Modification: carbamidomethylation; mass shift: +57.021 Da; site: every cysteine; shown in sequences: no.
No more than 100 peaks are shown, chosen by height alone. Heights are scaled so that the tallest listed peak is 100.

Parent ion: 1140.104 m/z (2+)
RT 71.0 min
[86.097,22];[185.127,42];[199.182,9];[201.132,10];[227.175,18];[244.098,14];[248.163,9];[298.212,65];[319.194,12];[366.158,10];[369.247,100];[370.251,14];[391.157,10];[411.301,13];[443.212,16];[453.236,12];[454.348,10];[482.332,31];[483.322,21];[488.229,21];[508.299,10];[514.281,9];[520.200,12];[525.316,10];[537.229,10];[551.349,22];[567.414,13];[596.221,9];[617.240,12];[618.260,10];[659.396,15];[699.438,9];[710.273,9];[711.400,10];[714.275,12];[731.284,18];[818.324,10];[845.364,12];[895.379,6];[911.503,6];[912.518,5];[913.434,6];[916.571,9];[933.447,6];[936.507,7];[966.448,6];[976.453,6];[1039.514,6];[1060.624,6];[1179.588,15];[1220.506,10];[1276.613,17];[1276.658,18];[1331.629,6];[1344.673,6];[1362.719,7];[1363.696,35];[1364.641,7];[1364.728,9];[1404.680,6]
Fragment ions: 86.097 [immonium L/I], 185.127 [b2], 199.182 [internal-IL-CO], 227.175 [internal-IL], 248.163 [y2], 298.212 [b3], 319.194 [y3], 369.247 [b4], 370.251 [b4 isotope], 482.332 [b5], 520.200 [internal-NEFE], 936.507 [y8], 1179.588 [y10], 1276.658 [y11], 1363.696 [y12]
Ranked matches:
#1 IALAILSSFSPNEFES(fo)IIATK, 0.85
#2 something unlisted, 0.15
Theoretical neutral mass: 2278.2097 Da
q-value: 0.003
From protein: Holliday junction branch migration complex subunit RuvA (ruvA, O25549)
Protein positions: 84-104
Taxon: Helicobacter pylori
Precursor neutral mass: 2278.193 Da
Order not fixed by the main ion series: I1-A2, L6-F9, N12-E13, F14-I18, T20-K21

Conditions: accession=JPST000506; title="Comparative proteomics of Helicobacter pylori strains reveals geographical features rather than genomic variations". Conditions of this sample: organism: Helicobacter pylori. Protein cleavage by trypsin.